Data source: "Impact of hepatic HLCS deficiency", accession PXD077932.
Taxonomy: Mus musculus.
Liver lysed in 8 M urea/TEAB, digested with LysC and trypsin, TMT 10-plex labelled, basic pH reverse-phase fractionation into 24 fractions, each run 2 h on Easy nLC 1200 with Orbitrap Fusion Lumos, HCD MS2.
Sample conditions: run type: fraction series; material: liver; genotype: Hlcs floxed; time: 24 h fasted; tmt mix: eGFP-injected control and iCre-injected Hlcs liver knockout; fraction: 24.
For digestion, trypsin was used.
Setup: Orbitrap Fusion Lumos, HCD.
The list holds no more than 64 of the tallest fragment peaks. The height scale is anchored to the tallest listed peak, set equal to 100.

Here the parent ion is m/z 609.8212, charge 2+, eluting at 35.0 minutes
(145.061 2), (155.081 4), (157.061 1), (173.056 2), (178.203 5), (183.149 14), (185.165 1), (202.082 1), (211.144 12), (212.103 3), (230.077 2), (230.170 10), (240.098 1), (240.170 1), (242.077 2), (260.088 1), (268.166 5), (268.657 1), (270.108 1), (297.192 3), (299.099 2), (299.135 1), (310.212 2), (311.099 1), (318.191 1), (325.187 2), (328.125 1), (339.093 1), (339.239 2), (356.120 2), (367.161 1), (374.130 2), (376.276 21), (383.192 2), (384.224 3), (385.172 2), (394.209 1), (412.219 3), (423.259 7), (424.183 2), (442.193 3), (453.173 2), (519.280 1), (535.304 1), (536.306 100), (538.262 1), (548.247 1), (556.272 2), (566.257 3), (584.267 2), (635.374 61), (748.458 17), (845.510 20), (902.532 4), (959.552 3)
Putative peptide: GDSGGPLVC(cam)K(tmt) (prob. 99%)
Mods: carbamidomethylation on C9 and a TMT 6/10/11-plex tag on K10
Precursor mass error: +0.1 ppm
Cleavages seen: 8 of 9
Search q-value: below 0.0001
Neutral mass: 1217.628 Da
Residues the ladder does not order: G1-D2
Assignments: 145.061 [a2]; 155.081 [internal GP]; 173.056 [b2]; 183.149 [internal PL-CO]; 202.082 [internal SGG]; 211.144 [internal PL]; 212.103 [internal GGP]; 230.170 [tag ion]; 242.077 [b3-H2O]; 260.088 [b3]; 268.166 [internal GPL]; 299.099 [b4-H2O]; 299.135 [internal SGGP]; 310.212 [internal PLV]; 325.187 [internal GGPL]; 356.120 [b5-H2O]; 374.130 [b5]; 376.276 [y1]; 423.259 [y5²⁺]; 453.173 [b6-H2O]; 519.280 [y2-NH3]; 536.306 [y2]; 556.272 [a7]; 566.257 [b7-H2O]; 584.267 [b7]; 635.374 [y3]; 748.458 [y4]; 845.510 [y5]; 902.532 [y6]; 959.552 [y7]